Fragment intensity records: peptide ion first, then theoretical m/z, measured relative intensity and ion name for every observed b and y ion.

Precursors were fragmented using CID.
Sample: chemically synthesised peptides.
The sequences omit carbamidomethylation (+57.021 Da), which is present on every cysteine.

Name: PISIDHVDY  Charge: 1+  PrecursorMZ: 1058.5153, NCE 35
526.287 = 9.0 b5
533.235 = 19.0 y4
648.262 = 13.0 y5
663.346 = 45.0 b6
761.346 = 8.0 y6
762.414 = 100.0 b7
848.378 = 23.0 y7
877.441 = 91.0 b8
961.463 = 2.0 y8

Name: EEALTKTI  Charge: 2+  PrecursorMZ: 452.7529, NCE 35
132.102 = 3.0 y1
233.150 = 13.6 y2
259.092 = 4.5 b2
323.710 = 6.1 y6(2+)
330.130 = 3.0 b3
361.245 = 72.7 y3
387.206 = 19.7 b7(2+)
388.232 = 28.8 y7(2+)
443.214 = 100.0 b4
462.292 = 59.1 y4
544.261 = 4.5 b5
575.376 = 10.6 y5
646.413 = 12.1 y6
672.356 = 6.1 b6
773.404 = 10.6 b7
775.456 = 3.0 y7

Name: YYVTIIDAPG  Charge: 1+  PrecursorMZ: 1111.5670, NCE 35
640.334 = 5.0 b5
753.418 = 6.0 b6
868.445 = 9.0 b7
939.482 = 100.0 b8
1036.535 = 2.0 b9

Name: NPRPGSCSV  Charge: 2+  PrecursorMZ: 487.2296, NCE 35
205.118 = 14.0 y2
212.103 = 3.0 b2
365.149 = 15.0 y3
368.204 = 88.0 b3
381.682 = 2.0 y7(2+)
385.174 = 10.0 b7(2+)
428.690 = 76.0 b8(2+)
430.208 = 46.0 y8(2+)
452.181 = 2.0 y4
465.257 = 4.0 b4
522.278 = 4.0 b5
606.255 = 100.0 y6
609.310 = 11.0 b6
762.356 = 10.0 y7
769.341 = 22.0 b7
856.373 = 8.0 b8
859.409 = 1.0 y8

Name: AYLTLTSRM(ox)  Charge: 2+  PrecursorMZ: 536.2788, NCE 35
166.053 = 10.0 y1
235.108 = 32.9 b2
322.154 = 11.4 y2
348.192 = 28.6 b3
409.186 = 42.8 y3
419.229 = 22.9 y7(2+)
449.239 = 27.1 b4
453.756 = 8.6 b8(2+)
500.760 = 2.9 y8(2+)
510.234 = 100.0 y4
562.324 = 34.3 b5
623.318 = 40.0 y5
663.371 = 15.7 b6
724.366 = 70.0 y6
750.403 = 4.3 b7
837.450 = 32.9 y7
906.504 = 45.7 b8

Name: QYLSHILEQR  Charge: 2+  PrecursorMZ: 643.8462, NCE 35
292.129 = 14.8 b2
303.178 = 86.4 y2
315.156 = 2.5 b5(2+)
371.698 = 3.7 b6(2+)
398.227 = 21.0 y6(2+)
405.213 = 32.1 b3
428.240 = 2.5 b7(2+)
432.220 = 90.1 y3
441.743 = 29.6 y7(2+)
492.245 = 4.9 b4
498.285 = 39.5 y8(2+)
545.304 = 100.0 y4
556.790 = 6.2 b9(2+)
579.817 = 32.1 y9(2+)
629.304 = 37.0 b5
658.388 = 65.4 y5
742.388 = 34.6 b6
795.447 = 71.6 y6
855.472 = 21.0 b7
882.479 = 91.4 y7
984.515 = 55.6 b8
995.563 = 75.3 y8
1112.573 = 11.1 b9
1158.627 = 6.2 y9

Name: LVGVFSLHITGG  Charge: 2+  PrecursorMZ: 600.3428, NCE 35
213.160 = 18.0 b2
234.108 = 4.0 y3
270.181 = 12.0 b3
342.687 = 5.0 y7(2+)
347.193 = 2.0 y4
369.250 = 22.0 b4
416.222 = 3.0 y8(2+)
427.250 = 2.0 b8(2+)
465.756 = 2.0 y9(2+)
483.792 = 17.0 b9(2+)
484.251 = 23.0 y5
494.267 = 11.0 y10(2+)
516.318 = 11.0 b5
534.316 = 34.0 b10(2+)
543.801 = 9.0 y11(2+)
562.827 = 17.0 b11(2+)
684.367 = 26.0 y7
716.434 = 4.0 b7
831.436 = 100.0 y8
853.493 = 7.0 b8
930.504 = 6.0 y9
966.577 = 12.0 b9
987.526 = 81.0 y10
1067.625 = 9.0 b10
1086.594 = 3.0 y11

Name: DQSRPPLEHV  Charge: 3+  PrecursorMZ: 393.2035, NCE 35
244.093 = 11.0 b2
346.192 = 3.0 y6(2+)
384.188 = 3.0 y3
424.243 = 5.0 y7(2+)
467.759 = 100.0 y8(2+)
487.226 = 2.0 b4
530.762 = 13.0 b9(2+)
531.788 = 3.0 y9(2+)
594.325 = 1.0 y5

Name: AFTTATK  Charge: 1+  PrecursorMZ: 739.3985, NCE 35
219.113 = 5.9 b2
248.160 = 32.9 y2
319.198 = 47.1 y3
320.160 = 17.7 b3
420.245 = 74.1 y4
421.208 = 12.9 b4
492.245 = 35.3 b5
521.293 = 100.0 y5
593.293 = 45.9 b6
668.361 = 14.1 y6

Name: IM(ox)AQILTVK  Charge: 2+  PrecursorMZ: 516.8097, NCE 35
246.181 = 3.0 y2
261.127 = 23.0 b2
332.164 = 5.0 b3
347.229 = 13.0 y3
386.750 = 4.0 y7(2+)
460.313 = 29.0 y4
573.307 = 13.0 b5
686.391 = 5.0 b6
701.456 = 11.0 y6
772.493 = 100.0 y7
787.438 = 1.0 b7
886.507 = 3.0 b8
919.528 = 11.0 y8

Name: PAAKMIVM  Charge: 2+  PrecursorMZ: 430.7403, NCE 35
150.058 = 35.3 y1
169.097 = 15.7 b2
240.134 = 3.9 b3
249.127 = 25.5 y2
250.138 = 3.9 b5(2+)
306.681 = 3.9 b6(2+)
356.215 = 98.0 b7(2+)
368.229 = 7.8 b4
499.270 = 7.8 b5
612.354 = 37.3 b6
621.346 = 3.9 y5
692.383 = 43.1 y6
711.422 = 100.0 b7
763.420 = 19.6 y7